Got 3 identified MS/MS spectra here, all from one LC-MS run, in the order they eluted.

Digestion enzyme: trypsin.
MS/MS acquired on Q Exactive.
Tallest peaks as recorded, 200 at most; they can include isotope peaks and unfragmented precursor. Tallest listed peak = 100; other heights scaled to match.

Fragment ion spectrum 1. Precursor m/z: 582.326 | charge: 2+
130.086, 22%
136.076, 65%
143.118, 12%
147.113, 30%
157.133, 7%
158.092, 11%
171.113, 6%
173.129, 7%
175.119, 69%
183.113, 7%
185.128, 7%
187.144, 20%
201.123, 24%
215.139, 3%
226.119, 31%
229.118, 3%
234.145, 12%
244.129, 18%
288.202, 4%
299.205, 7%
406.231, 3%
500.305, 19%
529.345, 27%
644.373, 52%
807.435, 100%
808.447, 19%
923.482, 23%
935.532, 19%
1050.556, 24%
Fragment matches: y1+ 175.119 | y2+ 288.202 | y4+ 529.345 | y5+ 644.373 | y6+ 807.435 | y7+ 935.532 | y8+ 1050.556 | b2+ 229.118 | y1-NH3+ 158.092 | a2+ 201.123 | int N(+0.98)K 244.129 | Y immonium 136.076
Top hit: IN(+0.98)KYN(+0.98)QLLR
Estimated confidence: 95%
Competing matches: none
Theoretical neutral mass: 1162.6346 Da | Bonds covered: 7 of 8 | Precursor neutral mass: 1162.637 Da | Residues the ladder does not order: Q6-L7

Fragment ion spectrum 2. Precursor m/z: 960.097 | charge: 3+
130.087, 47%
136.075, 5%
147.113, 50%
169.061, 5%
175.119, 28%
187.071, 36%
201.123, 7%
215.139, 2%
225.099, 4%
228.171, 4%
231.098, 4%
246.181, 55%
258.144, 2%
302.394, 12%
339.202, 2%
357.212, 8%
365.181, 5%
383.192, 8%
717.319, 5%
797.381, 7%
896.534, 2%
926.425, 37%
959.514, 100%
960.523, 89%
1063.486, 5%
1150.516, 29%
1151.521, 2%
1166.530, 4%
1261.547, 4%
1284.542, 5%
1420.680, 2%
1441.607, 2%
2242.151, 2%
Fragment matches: y1+ 147.113 | y2+ 246.181 | y6+ 797.381 | y7+ 926.425 | y8+ 1063.486 | y9+ 1150.516 | b2+ 187.071 | b10+ 1166.530 | y1-NH3+ 130.087 | y2-H2O+ 228.171 | y3-H2O+ 357.212 | y10-NH3+ 1261.547 | b2-H2O+ 169.061 | b4-H2O+ 383.192 | int LT 215.139 | int SH 225.099 | int TE 231.098 | Y immonium 136.075 | y9+ M+1 1151.521
Top hit: EGLTETTYRDAGM(+15.99)SAQSHEYC(+57.02)VEVK isolated at M+1
Estimated confidence: 90%
Competing matches: none
Theoretical neutral mass: 2876.2593 Da | Bonds covered: 8 of 24 | Precursor neutral mass: 2877.269 Da (M+1 peak) | Residues the ladder does not order: E1-G2, L3-D10, A11-Q16, Y20-E23

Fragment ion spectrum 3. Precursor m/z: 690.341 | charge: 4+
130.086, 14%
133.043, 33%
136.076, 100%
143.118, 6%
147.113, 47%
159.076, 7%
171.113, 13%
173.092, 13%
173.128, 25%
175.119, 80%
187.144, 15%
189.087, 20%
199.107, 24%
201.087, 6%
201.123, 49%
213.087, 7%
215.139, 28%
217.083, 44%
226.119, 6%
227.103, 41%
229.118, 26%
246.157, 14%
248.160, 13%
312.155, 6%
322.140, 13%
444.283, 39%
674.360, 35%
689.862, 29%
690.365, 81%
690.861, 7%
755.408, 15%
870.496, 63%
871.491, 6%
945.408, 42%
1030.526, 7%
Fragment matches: y1+ 147.113 | y2+ 248.160 | y4+ 444.283 | y8+ 870.496 | y9+ 1030.526 | b2+ 217.083 | y1-NH3+ 130.086 | a2+ 189.087 | C(cam) immonium 133.043
Top hit: SEVEELSKRPVSC(+57.02)PEC(+57.02)PEVTPVTK isolated at M+1
Estimated confidence: 90%
Competing matches: none
Theoretical neutral mass: 2756.3361 Da | Bonds covered: 6 of 23 | Precursor neutral mass: 2757.335 Da (M+1 peak) | Residues the ladder does not order: S1-E2, V3-E15, P17-T20, P21-V22